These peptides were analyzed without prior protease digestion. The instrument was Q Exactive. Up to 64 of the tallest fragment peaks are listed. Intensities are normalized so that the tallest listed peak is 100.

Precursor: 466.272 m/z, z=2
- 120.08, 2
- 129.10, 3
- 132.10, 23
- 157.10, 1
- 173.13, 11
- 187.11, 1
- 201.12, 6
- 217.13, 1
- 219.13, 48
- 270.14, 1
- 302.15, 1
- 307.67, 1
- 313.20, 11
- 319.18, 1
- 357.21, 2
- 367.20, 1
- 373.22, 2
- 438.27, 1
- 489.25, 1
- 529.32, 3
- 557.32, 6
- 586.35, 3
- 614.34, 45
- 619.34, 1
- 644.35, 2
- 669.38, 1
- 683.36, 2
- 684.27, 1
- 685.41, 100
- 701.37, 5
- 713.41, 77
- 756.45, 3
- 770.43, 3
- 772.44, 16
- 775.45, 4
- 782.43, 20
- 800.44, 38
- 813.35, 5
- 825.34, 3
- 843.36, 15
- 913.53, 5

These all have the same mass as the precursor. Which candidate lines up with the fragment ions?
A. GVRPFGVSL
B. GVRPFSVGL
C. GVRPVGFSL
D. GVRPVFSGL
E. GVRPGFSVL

Best fit: A
Per candidate, the matched b and y ions number 12 for A, 8 for B, 9 for C, 6 for D and 9 for E.

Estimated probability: 99%
Fragment ions: 129.10 is a2; 132.10 is y1; 157.10 is b2; 187.11 is int(VS); 201.12 is y2-H2O; 219.13 is y2; 302.15 is int(PFG); 307.67 is b6++; 313.20 is b3; 357.21 is b7++; 529.32 is a5; 557.32 is b5; 586.35 is a6; 614.34 is b6; 619.34 is y6; 685.41 is a7; 713.41 is b7; 772.44 is a8; 775.45 is y7; 782.43 is b8-H2O; 800.44 is b8